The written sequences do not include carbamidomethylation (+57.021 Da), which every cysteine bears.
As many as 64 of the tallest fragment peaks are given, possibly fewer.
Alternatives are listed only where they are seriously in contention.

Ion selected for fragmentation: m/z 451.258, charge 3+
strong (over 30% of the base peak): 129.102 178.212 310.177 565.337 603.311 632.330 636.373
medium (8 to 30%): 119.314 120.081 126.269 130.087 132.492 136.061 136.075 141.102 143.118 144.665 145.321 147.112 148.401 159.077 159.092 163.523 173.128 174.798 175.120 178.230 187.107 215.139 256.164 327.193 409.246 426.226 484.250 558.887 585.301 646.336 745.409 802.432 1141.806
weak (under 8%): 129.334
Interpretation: K(+114.04)TGTTIAGVVYK - almost certain
PTMs: a diglycine remnant of ubiquitin on K1
Molecular formula: C60H102N16O19
Intensity explained: 40%
Backbone bonds with an ion: 6 of 11
From protein: Proteasome subunit beta type-7 (PSMB7, Q99436)
Protein positions: 41-52
What each peak is: 147.112 [y1] | 310.177 [y2] | 409.246 [y3] | 565.337 [y5] | 636.373 [y6] | 603.311 [b5] | 129.102 [y1-H2O] | 130.087 [y1-NH3] | 484.250 [b4-H2O] | 585.301 [b5-H2O] | 256.164 [int. GVV] | 136.075 [immonium Y]

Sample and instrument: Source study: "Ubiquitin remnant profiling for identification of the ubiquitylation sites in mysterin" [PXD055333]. Origin (species): Homo sapiens. Sample conditions: strain: HEK293T; material: cells; genotype: mysterin wild type overexpression; extract: K-ε-GG ubiquitin remnant peptide enrichment. The protein sample was treated with trypsin for digestion. Run on Orbitrap Fusion Lumos, fragmented with HCD.